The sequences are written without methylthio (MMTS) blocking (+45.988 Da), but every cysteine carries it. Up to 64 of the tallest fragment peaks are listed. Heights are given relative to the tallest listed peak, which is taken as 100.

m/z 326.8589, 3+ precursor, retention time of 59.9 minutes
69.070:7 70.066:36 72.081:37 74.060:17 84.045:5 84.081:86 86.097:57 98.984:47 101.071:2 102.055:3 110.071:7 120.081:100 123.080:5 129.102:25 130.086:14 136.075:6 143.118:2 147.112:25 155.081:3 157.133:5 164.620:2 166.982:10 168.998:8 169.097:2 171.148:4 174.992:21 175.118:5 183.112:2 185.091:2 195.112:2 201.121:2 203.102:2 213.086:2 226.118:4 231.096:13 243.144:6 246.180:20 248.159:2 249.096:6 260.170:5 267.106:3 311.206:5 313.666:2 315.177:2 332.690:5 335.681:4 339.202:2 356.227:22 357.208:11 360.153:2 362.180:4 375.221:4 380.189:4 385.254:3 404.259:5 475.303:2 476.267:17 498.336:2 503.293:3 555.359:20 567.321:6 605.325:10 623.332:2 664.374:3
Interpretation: KGGIFTEVK, probability 99%
Cleavages seen: 6 of 8
Precursor neutral mass: 977.555 Da
Residues whose order the peaks leave open: K1-G3
Peak identities: 72.081 immonium V; 74.060 y1(2+); 84.045 immonium E-H2O; 84.081 immonium K-NH3; 86.097 immonium L/I; 102.055 immonium E; 120.081 immonium F; 129.102 y1-H2O; 130.086 y1-NH3; 147.112 y1; 169.097 b2-NH3; 203.102 internal TE-CO; 213.086 internal TE-H2O; 226.118 b3-NH3; 231.096 internal TE; 243.144 b3; 246.180 y2; 339.202 b4-NH3; 356.227 b4; 357.208 y3-H2O; 375.221 y3; 475.303 a5; 476.267 y4; 503.293 b5; 605.325 y5-H2O; 623.332 y5

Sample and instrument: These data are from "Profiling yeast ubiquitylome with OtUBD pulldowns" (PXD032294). Source organism: Saccharomyces cerevisiae. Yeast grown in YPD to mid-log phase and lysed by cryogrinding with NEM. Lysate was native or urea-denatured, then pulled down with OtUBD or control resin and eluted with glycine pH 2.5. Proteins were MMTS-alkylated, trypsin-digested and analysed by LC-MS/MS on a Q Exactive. Recorded for this sample: material: whole cell lysate, affinity pulldown eluate; medium: YPD; time: mid-exponential phase. Proteolysis was carried out with trypsin. The experiment used Q Exactive as its mass spectrometer.